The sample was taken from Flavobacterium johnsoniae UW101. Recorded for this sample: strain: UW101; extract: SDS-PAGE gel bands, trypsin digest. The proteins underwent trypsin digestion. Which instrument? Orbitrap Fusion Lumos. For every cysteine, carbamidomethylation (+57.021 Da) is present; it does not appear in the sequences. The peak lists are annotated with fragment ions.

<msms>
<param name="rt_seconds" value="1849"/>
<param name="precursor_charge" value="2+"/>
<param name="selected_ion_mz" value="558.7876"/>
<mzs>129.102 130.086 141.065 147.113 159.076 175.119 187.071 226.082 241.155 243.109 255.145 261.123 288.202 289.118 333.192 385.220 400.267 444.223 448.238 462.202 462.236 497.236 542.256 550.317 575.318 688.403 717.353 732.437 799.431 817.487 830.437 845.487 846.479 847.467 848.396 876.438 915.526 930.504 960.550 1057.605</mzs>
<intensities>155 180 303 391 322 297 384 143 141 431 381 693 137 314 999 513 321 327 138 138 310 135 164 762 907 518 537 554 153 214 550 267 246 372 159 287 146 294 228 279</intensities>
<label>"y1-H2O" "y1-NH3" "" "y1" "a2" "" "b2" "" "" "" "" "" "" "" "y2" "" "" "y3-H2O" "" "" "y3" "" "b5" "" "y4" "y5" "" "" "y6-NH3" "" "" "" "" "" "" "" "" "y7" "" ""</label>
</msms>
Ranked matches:
  GENQIIEWK - 99%
PTMs: none
Monoisotopic mass: 1115.5611 Da
Error: -0.4 ppm
Explained intensity: 37%
Bond coverage: 6 of 8
Observed mass: 1115.561 Da
Order not fixed by the main ion series: G1-E2, N3-Q4